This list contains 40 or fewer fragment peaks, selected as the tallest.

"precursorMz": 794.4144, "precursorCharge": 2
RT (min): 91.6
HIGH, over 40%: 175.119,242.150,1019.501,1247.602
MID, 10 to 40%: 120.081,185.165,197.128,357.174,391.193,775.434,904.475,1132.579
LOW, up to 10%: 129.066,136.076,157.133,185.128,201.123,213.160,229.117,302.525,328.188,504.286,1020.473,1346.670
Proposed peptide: GALVDLDEGTLLTDR
How sure: confident, 99%
Other contenders: none close
PTMs: none; Calculated monoisotopic mass: 1586.8152 Da; Explained intensity: 85%; Bond coverage: 10 of 14; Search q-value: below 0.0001
Annotation: {"129.066": "b2", "157.133": "internal AL-CO", "175.119": "y1", "185.128": "internal AL", "185.165": "internal LV-CO", "201.123": "internal DL-CO", "213.160": "internal LV", "229.117": "internal DL", "242.150": "b3", "328.188": "internal LVD", "391.193": "y3", "504.286": "y4", "775.434": "y7", "904.475": "y8", "1019.501": "y9", "1132.579": "y10", "1247.602": "y11", "1346.670": "y12"}

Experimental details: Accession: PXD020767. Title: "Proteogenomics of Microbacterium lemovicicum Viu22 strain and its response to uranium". This one is from Microbacterium sp. LEw-1055. The sample: strain: Viu22. Cleavage enzyme: trypsin. Measurements were performed with Q Exactive HF as the instrument.